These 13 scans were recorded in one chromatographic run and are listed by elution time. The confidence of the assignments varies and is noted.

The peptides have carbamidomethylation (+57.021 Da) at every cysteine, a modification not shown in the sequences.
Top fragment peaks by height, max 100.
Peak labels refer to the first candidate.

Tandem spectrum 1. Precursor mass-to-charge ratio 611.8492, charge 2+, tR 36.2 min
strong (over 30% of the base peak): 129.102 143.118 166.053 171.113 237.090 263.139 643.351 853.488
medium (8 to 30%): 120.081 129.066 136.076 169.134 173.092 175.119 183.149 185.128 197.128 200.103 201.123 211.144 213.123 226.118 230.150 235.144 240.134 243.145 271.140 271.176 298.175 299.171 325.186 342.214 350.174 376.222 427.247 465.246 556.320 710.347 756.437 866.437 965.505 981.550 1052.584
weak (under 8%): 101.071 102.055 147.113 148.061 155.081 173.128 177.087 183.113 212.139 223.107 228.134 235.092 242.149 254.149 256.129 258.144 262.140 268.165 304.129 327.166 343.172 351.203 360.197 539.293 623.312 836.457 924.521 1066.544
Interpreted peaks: 175.119 = y1 +R, 360.197 = y3 +NA, 556.320 = y5 +PV, 643.351 = y6 +S, 756.437 = y7 +L, 853.488 = y8 +P, 427.247 = y8^2, 924.521 = y9 +A, 981.550 = y10 +G, 1052.584 = y11 +A, 171.113 = b2 +AV, 242.149 = b3 +A, 299.171 = b4 +G, 343.172 = y3-NH3, 539.293 = y5-NH3, 836.457 = y8-NH3, 143.118 = a2, 271.176 = a4, 200.103 = internal AGA, 226.118 = internal GAP, 228.134 = internal VAG, 298.175 = internal PLS
Proposed peptide: AVAGAPLSPVNAR
Estimated confidence: 0.99
Calculated monoisotopic mass: 1221.6830 Da
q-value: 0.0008

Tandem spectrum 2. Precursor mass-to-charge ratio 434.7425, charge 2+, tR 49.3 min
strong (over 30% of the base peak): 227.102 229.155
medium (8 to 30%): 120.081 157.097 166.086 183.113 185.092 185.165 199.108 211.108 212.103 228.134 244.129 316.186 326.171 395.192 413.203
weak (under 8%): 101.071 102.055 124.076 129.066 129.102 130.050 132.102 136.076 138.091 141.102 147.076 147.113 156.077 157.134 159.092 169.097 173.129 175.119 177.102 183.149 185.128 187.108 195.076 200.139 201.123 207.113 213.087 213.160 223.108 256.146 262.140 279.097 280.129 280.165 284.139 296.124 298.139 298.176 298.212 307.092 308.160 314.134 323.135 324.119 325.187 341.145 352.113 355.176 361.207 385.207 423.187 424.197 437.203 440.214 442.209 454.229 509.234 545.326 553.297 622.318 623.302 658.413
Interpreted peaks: 132.102 = y1 +L, 229.155 = y2 +P, 316.186 = y3 +S, 228.134 = b2 +IN, 325.187 = b3 +P, 454.229 = b4 +E, 553.297 = b5 +V, 298.176 = y3-H2O, 211.108 = b2-NH3, 308.160 = b3-NH3, 437.203 = b4-NH3, 622.318 = b6-H2O, 623.302 = b6-NH3, 200.139 = a2, 323.135 = internal NPE-H2O, 326.171 = internal PEV, 341.145 = internal NPE, 413.203 = internal PEVS, 440.214 = internal NPEV, 102.055 = E immonium
Proposed peptide: INPEVSPL
Estimated confidence: 0.99
Calculated monoisotopic mass: 867.4702 Da
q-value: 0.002

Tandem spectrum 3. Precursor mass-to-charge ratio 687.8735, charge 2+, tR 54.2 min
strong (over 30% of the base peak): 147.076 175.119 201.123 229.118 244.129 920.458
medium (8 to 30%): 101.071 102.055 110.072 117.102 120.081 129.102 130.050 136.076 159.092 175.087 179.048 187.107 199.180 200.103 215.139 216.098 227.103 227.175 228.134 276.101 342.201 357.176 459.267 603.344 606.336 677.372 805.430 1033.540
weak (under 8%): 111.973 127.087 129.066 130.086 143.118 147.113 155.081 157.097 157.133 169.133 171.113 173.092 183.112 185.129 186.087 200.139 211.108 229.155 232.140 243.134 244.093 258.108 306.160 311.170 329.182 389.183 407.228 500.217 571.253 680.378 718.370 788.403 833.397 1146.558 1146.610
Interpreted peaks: 175.119 = y1 +R, 459.267 = y4 +GQV, 606.336 = y5 +F, 677.372 = y6 +A, 805.430 = y7 +Q, 920.458 = y8 +D, 1033.540 = y9 +I, 229.118 = b2 +VE, 342.201 = b3 +I, 788.403 = y7-NH3, 211.108 = b2-H2O, 201.123 = a2, 186.087 = internal GQ, 199.180 = internal II-CO, 200.103 = internal QA, 200.139 = internal QV-CO, 215.139 = internal EI-CO, 216.098 = internal DQ-CO, 227.175 = internal II, 228.134 = internal QV, 243.134 = internal EI, 244.093 = internal DQ, 357.176 = internal IDQ, 101.071 = Q immonium, 102.055 = E immonium, 120.081 = F immonium
Proposed peptide: VEIIDQAFGQVR
Estimated confidence: 0.99
Calculated monoisotopic mass: 1373.7303 Da
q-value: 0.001

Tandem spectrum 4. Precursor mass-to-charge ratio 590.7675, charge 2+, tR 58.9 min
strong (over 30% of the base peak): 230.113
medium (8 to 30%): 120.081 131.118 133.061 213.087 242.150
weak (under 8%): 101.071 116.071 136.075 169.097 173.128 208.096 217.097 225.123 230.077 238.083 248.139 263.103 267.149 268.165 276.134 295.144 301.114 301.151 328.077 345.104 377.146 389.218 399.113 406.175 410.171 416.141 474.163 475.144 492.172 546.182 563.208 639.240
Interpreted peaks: 133.061 = y1 +N, 230.113 = y2 +P, 301.151 = y3 +A, 242.150 = b2 +LQ, 389.218 = b3 +F, 213.087 = y2-NH3, 225.123 = b2-NH3, 169.097 = internal AP, 230.077 = internal DN, 248.139 = internal QF-CO, 263.103 = internal FD, 267.149 = internal FF-CO, 276.134 = internal QF, 295.144 = internal FF, 301.114 = internal NDA, 345.104 = internal DND, 377.146 = internal FDN, 410.171 = internal FFD, 416.141 = internal DNDA, 492.172 = internal FDND, 101.071 = Q immonium, 120.081 = F immonium
Proposed peptide: LQFFDNDAPN
Estimated confidence: 0.99
Calculated monoisotopic mass: 1179.5197 Da
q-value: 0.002

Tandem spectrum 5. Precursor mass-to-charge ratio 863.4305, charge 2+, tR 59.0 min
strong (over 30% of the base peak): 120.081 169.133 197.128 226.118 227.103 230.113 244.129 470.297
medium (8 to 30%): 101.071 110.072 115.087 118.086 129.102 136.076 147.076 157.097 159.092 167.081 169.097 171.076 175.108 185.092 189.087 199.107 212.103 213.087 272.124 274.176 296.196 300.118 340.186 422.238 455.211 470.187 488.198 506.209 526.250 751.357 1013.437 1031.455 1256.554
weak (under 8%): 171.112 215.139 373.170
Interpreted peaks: 118.086 = y1 +V, 175.108 = y2 +G, 274.176 = y3 +V, 470.297 = y5 +PV, 189.087 = b2 +ST, 506.209 = b5 +TTD, 1031.455 = b10, 1256.554 = b12 +PQ, 157.097 = y2-H2O, 171.076 = b2-H2O, 272.124 = b3-H2O, 373.170 = b4-H2O, 488.198 = b5-H2O, 1013.437 = b10-H2O, 296.196 = internal PVV, 340.186 = internal PEL, 422.238 = internal PQPV, 455.211 = internal DPEL, 526.250 = internal PELDA, 101.071 = Q immonium
Proposed peptide: STTTDPELDAPQPVVGV
Estimated confidence: 0.90
Calculated monoisotopic mass: 1724.8469 Da
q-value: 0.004

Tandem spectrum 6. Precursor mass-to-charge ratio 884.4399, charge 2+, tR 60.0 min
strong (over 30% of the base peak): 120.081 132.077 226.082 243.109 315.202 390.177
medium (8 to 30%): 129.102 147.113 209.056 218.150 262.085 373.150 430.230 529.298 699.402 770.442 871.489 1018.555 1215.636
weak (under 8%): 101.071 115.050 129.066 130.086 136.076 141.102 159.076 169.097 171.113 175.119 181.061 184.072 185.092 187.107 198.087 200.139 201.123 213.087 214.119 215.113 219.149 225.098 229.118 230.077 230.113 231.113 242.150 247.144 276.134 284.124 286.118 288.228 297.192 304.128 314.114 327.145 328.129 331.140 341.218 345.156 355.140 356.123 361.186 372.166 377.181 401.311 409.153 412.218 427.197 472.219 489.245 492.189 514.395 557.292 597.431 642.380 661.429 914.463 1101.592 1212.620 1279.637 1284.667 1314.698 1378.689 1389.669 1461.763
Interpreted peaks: 147.113 = y1 +K, 218.150 = y2 +A, 315.202 = y3 +P, 430.230 = y4 +D, 529.298 = y5 +V, 642.380 = y6 +I, 699.402 = y7 +G, 770.442 = y8 +A, 871.489 = y9 +T, 1018.555 = y10 +F, 1279.637 = y12 +NM[+15.9949], 243.109 = b2 +NQ, 390.177 = b3 +F, 489.245 = b4 +V, 129.102 = y1-H2O, 130.086 = y1-NH3, 200.139 = y2-H2O, 201.123 = y2-NH3, 297.192 = y3-H2O, 412.218 = y4-H2O, 1101.592 = y11-CH4SO, 1215.636 = y12-CH4SO, 1314.698 = y13-CH4SO, 1461.763 = y14-CH4SO, 225.098 = b2-H2O, 226.082 = b2-NH3, 372.166 = b3-H2O, 373.150 = b3-NH3, 472.219 = b4-NH3, 215.113 = a2, 129.066 = internal AG, 141.102 = internal PA-CO, 169.097 = internal PA, 171.113 = internal GI, 185.092 = internal DP-CO, 213.087 = internal DP, 214.119 = internal VN, 219.149 = internal FV-CO, 230.113 = internal TAG, 242.150 = internal AGI, 247.144 = internal FV, 262.085 = internal NM[+15.9949], 276.134 = internal QF, 284.124 = internal DPA, 341.218 = internal AGIV, 361.186 = internal FVN, 377.181 = internal FTAG, 409.153 = internal NM[+15.9949]F, 101.071 = Q immonium, 120.081 = F immonium
Proposed peptide: NQFVNM[+15.9949]FTAGIVDPAK
Estimated confidence: 0.99
Calculated monoisotopic mass: 1766.8662 Da
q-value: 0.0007

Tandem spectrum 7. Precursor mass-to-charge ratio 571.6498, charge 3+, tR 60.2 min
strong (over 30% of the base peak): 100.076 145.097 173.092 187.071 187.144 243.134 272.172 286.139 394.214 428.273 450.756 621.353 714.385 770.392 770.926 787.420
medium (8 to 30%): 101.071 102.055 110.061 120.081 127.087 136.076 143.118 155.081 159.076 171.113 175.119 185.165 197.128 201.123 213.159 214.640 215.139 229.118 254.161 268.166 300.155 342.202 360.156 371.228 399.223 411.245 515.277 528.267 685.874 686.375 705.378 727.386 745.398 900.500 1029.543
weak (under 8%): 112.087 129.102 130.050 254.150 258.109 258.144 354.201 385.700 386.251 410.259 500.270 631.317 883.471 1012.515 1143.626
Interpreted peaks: 175.119 = y1 +R, 272.172 = y2 +P, 428.273 = y3 +R, 214.640 = y3^2, 787.420 = y6 +PFD, 394.214 = y6^2, 900.500 = y7 +I, 450.756 = y7^2, 1029.543 = y8 +E, 515.277 = y8^2, 621.353 = y10^2 +VL, 685.874 = y11^2 +E, 714.385 = y12^2 +G, 770.926 = y13^2 +I, 173.092 = b2 +AT, 254.161 = y2-H2O, 410.259 = y3-H2O, 411.245 = y3-NH3, 770.392 = y6-NH3, 385.700 = y6-NH3^2, 883.471 = y7-NH3, 1012.515 = y8-NH3, 705.378 = y12-H2O^2, 155.081 = b2-H2O, 268.166 = b3-H2O, 145.097 = a2, 143.118 = internal IG-CO, 159.076 = internal GE-CO, 171.113 = internal IG, 185.165 = internal VL-CO, 187.071 = internal GE, 187.144 = internal TI-CO, 197.128 = internal TI-H2O, 201.123 = internal EV-CO, 213.159 = internal VL, 215.139 = internal TI, 229.118 = internal EV, 243.134 = internal LE, 286.139 = internal GEV, 300.155 = internal IGE, 342.202 = internal EVL, 360.156 = internal PFD, 399.223 = internal IGEV, 102.055 = E immonium, 112.087 = R-NH3 immonium, 120.081 = F immonium, 686.375 = y11^2 iso1
Proposed peptide: ATIGEVLEIPFDRPR
Estimated confidence: 0.99
Calculated monoisotopic mass: 1711.9257 Da
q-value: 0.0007

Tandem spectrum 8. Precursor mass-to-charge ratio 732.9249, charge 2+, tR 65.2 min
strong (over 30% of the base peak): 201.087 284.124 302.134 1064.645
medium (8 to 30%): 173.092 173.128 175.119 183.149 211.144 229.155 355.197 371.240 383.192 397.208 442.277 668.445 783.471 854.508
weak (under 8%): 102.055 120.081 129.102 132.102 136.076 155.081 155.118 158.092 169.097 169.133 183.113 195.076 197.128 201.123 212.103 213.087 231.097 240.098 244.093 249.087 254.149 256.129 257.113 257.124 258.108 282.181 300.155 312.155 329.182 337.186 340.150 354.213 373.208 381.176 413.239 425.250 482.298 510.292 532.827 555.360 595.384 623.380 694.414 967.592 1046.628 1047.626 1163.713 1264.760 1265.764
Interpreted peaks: 175.119 = y1 +R, 371.240 = y3 +PV, 442.277 = y4 +A, 555.360 = y5 +L, 668.445 = y6 +L, 783.471 = y7 +D, 854.508 = y8 +A, 967.592 = y9 +I, 1064.645 = y10 +P, 532.827 = y10^2, 1163.713 = y11 +V, 1264.760 = y12 +T, 201.087 = b2 +AE, 302.134 = b3 +T, 158.092 = y1-NH3, 354.213 = y3-NH3, 425.250 = y4-NH3, 1046.628 = y10-H2O, 1047.626 = y10-NH3, 284.124 = b3-H2O, 383.192 = b4-H2O, 173.092 = a2, 169.097 = internal AP, 169.133 = internal VP-CO, 173.128 = internal TV-CO, 183.113 = internal TV-H2O, 183.149 = internal PI-CO, 197.128 = internal VP, 201.123 = internal TV, 211.144 = internal PI, 213.087 = internal ET-H2O, 231.097 = internal ET, 282.181 = internal PIA, 300.155 = internal IAD, 397.208 = internal PIAD, 413.239 = internal IADL, 510.292 = internal PIADL, 623.380 = internal PIADLL, 102.055 = E immonium, 1265.764 = y12 iso1
Proposed peptide: AETVPIADLLAPVR
Estimated confidence: 0.99
Calculated monoisotopic mass: 1463.8348 Da
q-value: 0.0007

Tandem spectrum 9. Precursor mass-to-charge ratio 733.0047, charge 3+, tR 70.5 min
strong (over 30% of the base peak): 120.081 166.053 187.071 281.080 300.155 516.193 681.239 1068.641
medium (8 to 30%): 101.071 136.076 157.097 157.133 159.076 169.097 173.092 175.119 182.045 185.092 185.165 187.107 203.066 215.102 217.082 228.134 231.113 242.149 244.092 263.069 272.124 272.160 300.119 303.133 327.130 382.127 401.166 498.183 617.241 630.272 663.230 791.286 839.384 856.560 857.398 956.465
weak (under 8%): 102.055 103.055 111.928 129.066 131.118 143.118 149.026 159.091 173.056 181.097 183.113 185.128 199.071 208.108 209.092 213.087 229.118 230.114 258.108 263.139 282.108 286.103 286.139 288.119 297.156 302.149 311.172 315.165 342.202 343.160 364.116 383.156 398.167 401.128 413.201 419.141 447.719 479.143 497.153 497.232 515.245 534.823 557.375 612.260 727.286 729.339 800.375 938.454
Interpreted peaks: 166.053 = y1 +M[+15.9949], 281.080 = y2 +D, 382.127 = y3 +T, 497.153 = y4 +D, 681.239 = y6 +PS, 215.102 = b2 +VD, 272.124 = b3 +G, 343.160 = b4 +A, 630.272 = b7 +TGE, 729.339 = b8 +V, 800.375 = b9 +A, 857.398 = b10 +G, 956.465 = b11 +V, 217.082 = y2-CH4SO, 263.069 = y2-H2O, 364.116 = y3-H2O, 479.143 = y4-H2O, 617.241 = y6-CH4SO, 663.230 = y6-H2O, 791.286 = y7-H2O, 612.260 = b7-H2O, 839.384 = b10-H2O, 938.454 = b11-H2O, 187.107 = a2, 315.165 = a4, 228.134 = internal VAG, 230.114 = internal GAT, 244.092 = internal DGA, 282.108 = internal PSD-H2O, 286.139 = internal GEV, 288.119 = internal TGE, 300.119 = internal PSD, 300.155 = internal EVA, 401.166 = internal PSDT, 419.141 = internal SDTD, 516.193 = internal PSDTD, 101.071 = Q immonium, 102.055 = E immonium, 120.081 = F immonium
Proposed peptide: VDGATGEVAGVFTAIQPSDTDM[+15.9949]
Estimated confidence: 0.99
Calculated monoisotopic mass: 2195.9892 Da
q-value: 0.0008

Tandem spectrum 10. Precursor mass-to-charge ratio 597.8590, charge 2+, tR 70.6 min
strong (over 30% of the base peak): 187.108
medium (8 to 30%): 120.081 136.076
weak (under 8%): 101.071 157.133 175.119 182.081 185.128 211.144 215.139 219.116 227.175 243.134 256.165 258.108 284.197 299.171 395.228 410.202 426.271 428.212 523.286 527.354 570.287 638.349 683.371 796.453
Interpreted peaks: 187.108 = y2 +PA, 256.165 = b3 +AAI, 570.287 = b6 +EQG, 683.371 = b7 +L, 796.453 = b8 +L, 157.133 = internal AI-CO, 185.128 = internal AI, 215.139 = internal IE-CO, 227.175 = internal LL, 243.134 = internal IE, 258.108 = internal EQ, 284.197 = internal GLL, 299.171 = internal QGL, 428.212 = internal IEQG, 101.071 = Q immonium
Proposed peptide: AAIEQGLLLVPA
Estimated confidence: 0.80
Other contenders: something unlisted, 0.20

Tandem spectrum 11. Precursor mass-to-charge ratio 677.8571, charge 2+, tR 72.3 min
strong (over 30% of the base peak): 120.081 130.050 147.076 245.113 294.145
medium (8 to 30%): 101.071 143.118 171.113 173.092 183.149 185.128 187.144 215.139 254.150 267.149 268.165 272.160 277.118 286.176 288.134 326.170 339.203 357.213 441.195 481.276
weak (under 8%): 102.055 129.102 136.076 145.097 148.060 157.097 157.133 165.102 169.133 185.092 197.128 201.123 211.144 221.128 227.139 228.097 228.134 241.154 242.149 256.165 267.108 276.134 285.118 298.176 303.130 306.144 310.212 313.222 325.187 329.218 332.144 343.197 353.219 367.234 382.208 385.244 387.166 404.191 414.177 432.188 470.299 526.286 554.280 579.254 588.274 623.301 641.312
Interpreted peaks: 148.060 = y1 +E, 245.113 = y2 +P, 332.144 = y3 +S, 173.092 = b2 +TA, 286.176 = b3 +I, 357.213 = b4 +A, 470.299 = b5 +L, 130.050 = y1-H2O, 268.165 = b3-H2O, 339.203 = b4-H2O, 145.097 = a2, 329.218 = a4, 256.165 = internal AIA, 298.176 = internal LSP, 326.170 = internal PLD, 441.195 = internal PLDD, 554.280 = internal PLDDL, 641.312 = internal PLDDLS, 102.055 = E immonium
Proposed peptide: TAIALPLDDLSPE
Estimated confidence: 0.99
Calculated monoisotopic mass: 1353.7028 Da
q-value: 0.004

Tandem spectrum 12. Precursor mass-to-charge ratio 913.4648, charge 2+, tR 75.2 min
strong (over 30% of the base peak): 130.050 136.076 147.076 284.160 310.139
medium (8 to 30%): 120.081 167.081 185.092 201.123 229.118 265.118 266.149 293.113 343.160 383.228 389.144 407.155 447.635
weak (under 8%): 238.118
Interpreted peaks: 147.076 = y1 +Q, 310.139 = y2 +Y, 293.113 = b2 +EY, 407.155 = b3 +N, 130.050 = y1-NH3, 389.144 = b3-H2O, 265.118 = a2, 167.081 = internal PS-H2O, 185.092 = internal PS, 201.123 = internal LD-CO, 229.118 = internal LD, 266.149 = internal PSV-H2O, 284.160 = internal PSV, 343.160 = internal NLD, 383.228 = internal PSVV, 136.076 = Y immonium
Proposed peptide: EYNLDLITTAPSVVYQ
Estimated confidence: 0.55
Other contenders: something unlisted, 0.45

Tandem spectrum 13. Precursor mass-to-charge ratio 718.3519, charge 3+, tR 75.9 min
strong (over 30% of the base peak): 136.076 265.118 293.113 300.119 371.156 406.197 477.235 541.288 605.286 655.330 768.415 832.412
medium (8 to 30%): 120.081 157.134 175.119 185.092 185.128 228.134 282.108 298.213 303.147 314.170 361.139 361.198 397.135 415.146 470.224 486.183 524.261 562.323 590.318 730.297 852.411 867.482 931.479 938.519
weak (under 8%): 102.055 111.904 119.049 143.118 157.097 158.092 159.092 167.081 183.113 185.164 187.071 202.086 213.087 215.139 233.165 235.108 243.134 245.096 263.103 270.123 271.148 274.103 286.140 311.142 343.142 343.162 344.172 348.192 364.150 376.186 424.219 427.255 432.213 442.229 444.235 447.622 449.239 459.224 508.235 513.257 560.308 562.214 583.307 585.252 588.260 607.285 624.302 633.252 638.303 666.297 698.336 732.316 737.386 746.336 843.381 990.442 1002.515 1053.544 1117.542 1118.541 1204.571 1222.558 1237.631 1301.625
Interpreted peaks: 175.119 = y1 +R, 361.198 = y2 +W, 508.235 = y3 +M[+15.9949], 605.286 = y4 +P, 303.147 = y4^2, 832.412 = y6 +LN, 931.479 = y7 +V, 1002.515 = y8 +A, 1117.542 = y9 +D, 1204.571 = y10 +S, 1301.625 = y11 +P, 293.113 = b2 +YE, 406.197 = b3 +L, 477.235 = b4 +A, 590.318 = b5 +I, 737.386 = b6 +F, 852.411 = b7 +D, 1222.558 = b11, 158.092 = y1-NH3, 344.172 = y2-NH3, 444.235 = y3-CH4SO, 541.288 = y4-CH4SO, 588.260 = y4-NH3, 271.148 = y4-CH4SO^2, 655.330 = y5-CH4SO, 768.415 = y6-CH4SO, 867.482 = y7-CH4SO, 938.519 = y8-CH4SO, 1053.544 = y9-CH4SO, 1237.631 = y11-CH4SO, 459.224 = b4-H2O, 265.118 = a2, 449.239 = a4, 562.323 = a5, 157.097 = internal PS-CO, 157.134 = internal LA-CO, 167.081 = internal PS-H2O, 185.092 = internal PS, 185.128 = internal LA, 187.071 = internal DA, 213.087 = internal DP, 215.139 = internal EL-CO, 228.134 = internal LN, 235.108 = internal FD-CO, 243.134 = internal EL, 245.096 = internal PM[+15.9949], 263.103 = internal FD, 274.103 = internal SDA, 282.108 = internal DPS-H2O, 286.140 = internal DAV, 298.213 = internal LAI, 300.119 = internal DPS, 314.170 = internal ELA, 371.156 = internal PSDA, 376.186 = internal IFD, 415.146 = internal DPSD, 427.255 = internal ELAI, 470.224 = internal PSDAV, 583.307 = internal PSDAVL, 102.055 = E immonium, 120.081 = F immonium, 136.076 = Y immonium, 159.092 = W immonium, 1118.541 = y9 iso1
Proposed peptide: YELAIFDPSDAVLNPM[+15.9949]WR
Estimated confidence: 0.99
Calculated monoisotopic mass: 2152.0299 Da
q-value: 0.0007

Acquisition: The sample was taken from Synechococcus elongatus PCC 7942 = FACHB-805. Recorded for this sample: strain: PCC 7942; material: isolated thylakoid membranes; genotype: wild type; medium: BG11; treatment: growth light (40 µmol photons m-2 s-1); time: 14 days. Enzyme: trypsin. Instrument of acquisition: Q Exactive.